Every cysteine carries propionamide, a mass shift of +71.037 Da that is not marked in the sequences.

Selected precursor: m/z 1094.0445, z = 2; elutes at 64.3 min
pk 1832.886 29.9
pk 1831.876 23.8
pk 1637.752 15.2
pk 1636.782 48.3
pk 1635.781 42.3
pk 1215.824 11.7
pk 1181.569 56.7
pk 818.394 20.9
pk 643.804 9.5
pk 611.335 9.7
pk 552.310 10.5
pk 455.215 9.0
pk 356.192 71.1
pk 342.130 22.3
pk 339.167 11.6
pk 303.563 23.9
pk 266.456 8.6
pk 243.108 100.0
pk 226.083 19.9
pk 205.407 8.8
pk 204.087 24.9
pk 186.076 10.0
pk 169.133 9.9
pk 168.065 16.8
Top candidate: NQLPVPEDIPENTETVYTK (probable, 90%)
Modified residues: none
Calculated mass: 2186.0743 Da
Matched intensity: 77%
Bonds covered: 5 of 18
Protein: Solute carrier family 23 member 1 (SLC23A1, A0AAA9TVF2)
Order not shown by the fragments: N1-Q2, P4-V5, P6-I9, P10-E14, T15-K19
Ions assigned:
* 243.108 = b2
* 356.192 = b3
* 1181.569 = y10
* 1636.782 = y14 13C
* 1635.781 = y14
* 1832.886 = y16 13C
* 1831.876 = y16
* 342.130 = PED internal
* 818.394 = y14^2
* 226.083 = b2-NH3
* 339.167 = b3-NH3
* 552.310 = b5
* 611.335 = y5
* 455.215 = PEDI internal

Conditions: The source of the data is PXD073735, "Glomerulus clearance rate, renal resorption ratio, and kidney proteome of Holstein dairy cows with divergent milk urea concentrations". Sample organism: Bos taurus. Recorded for this sample: strain: German Holstein; material: kidney cortex and medulla; medium: total mixed ration, 15% crude protein. Enzyme used for proteolysis: trypsin. Run on Q Exactive HF.